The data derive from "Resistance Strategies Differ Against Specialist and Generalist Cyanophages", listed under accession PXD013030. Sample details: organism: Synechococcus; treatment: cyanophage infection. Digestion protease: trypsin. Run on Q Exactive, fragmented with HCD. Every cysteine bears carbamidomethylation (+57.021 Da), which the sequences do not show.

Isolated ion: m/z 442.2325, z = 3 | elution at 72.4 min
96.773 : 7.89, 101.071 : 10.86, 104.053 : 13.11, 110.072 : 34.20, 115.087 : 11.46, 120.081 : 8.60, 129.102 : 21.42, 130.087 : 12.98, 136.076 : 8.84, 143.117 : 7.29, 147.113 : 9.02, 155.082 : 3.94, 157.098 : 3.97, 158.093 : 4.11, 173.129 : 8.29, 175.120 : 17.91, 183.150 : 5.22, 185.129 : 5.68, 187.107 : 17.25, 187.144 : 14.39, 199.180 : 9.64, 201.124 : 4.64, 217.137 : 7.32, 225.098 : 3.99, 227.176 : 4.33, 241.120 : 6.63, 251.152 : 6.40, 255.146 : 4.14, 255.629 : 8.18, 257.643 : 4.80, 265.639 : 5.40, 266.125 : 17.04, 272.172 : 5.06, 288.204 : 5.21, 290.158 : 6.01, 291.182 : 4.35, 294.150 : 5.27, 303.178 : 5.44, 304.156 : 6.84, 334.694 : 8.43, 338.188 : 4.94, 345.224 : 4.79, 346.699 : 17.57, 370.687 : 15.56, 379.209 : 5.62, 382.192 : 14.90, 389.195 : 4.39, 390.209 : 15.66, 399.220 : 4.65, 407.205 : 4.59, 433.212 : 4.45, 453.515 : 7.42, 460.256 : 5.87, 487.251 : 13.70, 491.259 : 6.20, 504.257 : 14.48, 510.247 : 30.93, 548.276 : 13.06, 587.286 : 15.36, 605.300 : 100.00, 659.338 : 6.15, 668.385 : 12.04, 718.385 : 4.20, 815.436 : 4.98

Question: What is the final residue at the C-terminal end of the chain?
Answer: Arginine, written R.

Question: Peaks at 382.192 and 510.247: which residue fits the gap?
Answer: The match is glutamine (Q): gap 128.055, residue mass 128.059.

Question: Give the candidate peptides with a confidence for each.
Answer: MIHQPLGGTSQR
Match confidence: almost certain, 99%
Other possibilities: none in contention

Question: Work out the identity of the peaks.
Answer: 175.120 = y1 +R | 303.178 = y2 +Q | 390.209 = y3 +S | 491.259 = y4 +T | 548.276 = y5 +G | 605.300 = y6 +G | 718.385 = y7 +L | 815.436 = y8 +P | 382.192 = b3 +MIH | 510.247 = b4 +Q | 255.629 = b4++ | 304.156 = b5++ +P | 158.093 = y1-NH3 | 265.639 = y5-H2O++ | 587.286 = y6-H2O | 294.150 = y6-H2O++ | 399.220 = y8-H2O++ | 217.137 = a2 | 251.152 = internal IH | 266.125 = internal HQ | 379.209 = internal IHQ | 101.071 = imm(Q) | 104.053 = imm(M) | 110.072 = imm(H)

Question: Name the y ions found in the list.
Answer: y1, y2, y3, y4, y5, y6, y7 and y8.